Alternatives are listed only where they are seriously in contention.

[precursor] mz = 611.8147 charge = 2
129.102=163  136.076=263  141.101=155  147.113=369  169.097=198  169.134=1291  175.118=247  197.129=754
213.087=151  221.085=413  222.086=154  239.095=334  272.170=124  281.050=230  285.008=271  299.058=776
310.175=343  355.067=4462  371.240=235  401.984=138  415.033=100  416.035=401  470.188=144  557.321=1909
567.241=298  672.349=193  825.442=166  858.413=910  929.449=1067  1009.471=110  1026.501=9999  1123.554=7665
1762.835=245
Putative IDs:
* VPPAGEDWPVR, probability 99%
Mods: none
Calculated monoisotopic mass: 1221.6142 Da
Mass error: +0.5 ppm
Matched intensity: 73%
Backbone bonds with an ion: 8 of 10
Protein match: Purple acid phosphatase (LOC113495569, A0A7E5VP75)
Species: Trichoplusia ni
Neutral mass: 1221.615 Da
Order not shown by the fragments: G5-E6, P9-V10
Interpreted peaks:
ion	m/z
y1 +R	175.12
y3 +PV	371.24
y4 +W	557.32
y5 +D	672.35
y7 +GE	858.41
y8 +A	929.45
y9 +P	1026.50
y10 +P	1123.55
b2 +VP	197.13
y9-NH3	1009.47
a2	169.13
int PA-CO	141.10
int PA	169.10
int PAGED	470.19
int PPAGED	567.24

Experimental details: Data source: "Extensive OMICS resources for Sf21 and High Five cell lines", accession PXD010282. Organisms in this study: Spodoptera frugiperda and Trichoplusia ni. For digestion, trypsin was used. Note that fragments of known charge are reported as if singly charged.